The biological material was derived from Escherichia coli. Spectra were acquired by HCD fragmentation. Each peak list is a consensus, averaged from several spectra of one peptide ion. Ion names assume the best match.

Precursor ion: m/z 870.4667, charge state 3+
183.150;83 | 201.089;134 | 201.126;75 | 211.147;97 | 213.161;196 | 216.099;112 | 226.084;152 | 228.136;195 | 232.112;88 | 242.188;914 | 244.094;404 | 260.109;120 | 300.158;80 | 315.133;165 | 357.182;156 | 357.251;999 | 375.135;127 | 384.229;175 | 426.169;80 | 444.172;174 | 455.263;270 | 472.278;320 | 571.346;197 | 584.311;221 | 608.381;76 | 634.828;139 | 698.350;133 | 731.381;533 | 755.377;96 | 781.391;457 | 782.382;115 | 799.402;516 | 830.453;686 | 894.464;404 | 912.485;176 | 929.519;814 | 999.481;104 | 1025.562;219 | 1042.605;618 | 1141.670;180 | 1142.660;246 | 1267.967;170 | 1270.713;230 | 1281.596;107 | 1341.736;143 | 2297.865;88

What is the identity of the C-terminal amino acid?
Lysine, K.

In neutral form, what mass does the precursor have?
2608.378 Da, from (m/z − 1.00728) × 3.

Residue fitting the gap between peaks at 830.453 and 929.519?
The separation is 99.066, consistent with valine (V) at residue mass 99.068.

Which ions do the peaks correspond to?
y3 +PLK = 357.251 | y4 +D = 472.278 | y5 +V = 571.346 | y6 +C[Carbamidomethyl] = 731.381 | y7 +V = 830.453 | y8 +V = 929.519 | y9 +L = 1042.605 | y10 +V = 1141.670 | y11 +E = 1270.713 | y12 +A = 1341.736 | b3 +[Carbamidomethyl]-IVN = 384.229 | b4 +A = 455.263 | b5 +E = 584.311 | b6 +N = 698.350 | b7 +T = 799.402 | b8 +L = 912.485 | b9 +L = 1025.562 | y6-H2O++ = 357.182 | b7-H2O = 781.391 | b7-NH3 = 782.382 | b8-H2O = 894.464 | a2 = 242.188 | int. PL-CO = 183.150 | int. AE = 201.089 | int. PL = 211.147 | int. VL = 213.161 | int. NT = 216.099 | int. EN-H2O = 226.084 | int. LN = 228.136 | int. VC[Carbamidomethyl]-CO = 232.112 | int. EN = 244.094 | int. VC[Carbamidomethyl] = 260.109 | int. AEV = 300.158 | int. NAE = 315.133 | int. C[Carbamidomethyl]VD = 375.135 | int. NEAE = 444.172 | y10 iso1 = 1142.660

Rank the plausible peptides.
1) [Carbamidomethyl]-IVNAENTLLNEAEVLVVC[Carbamidomethyl]VDPLK [0.98]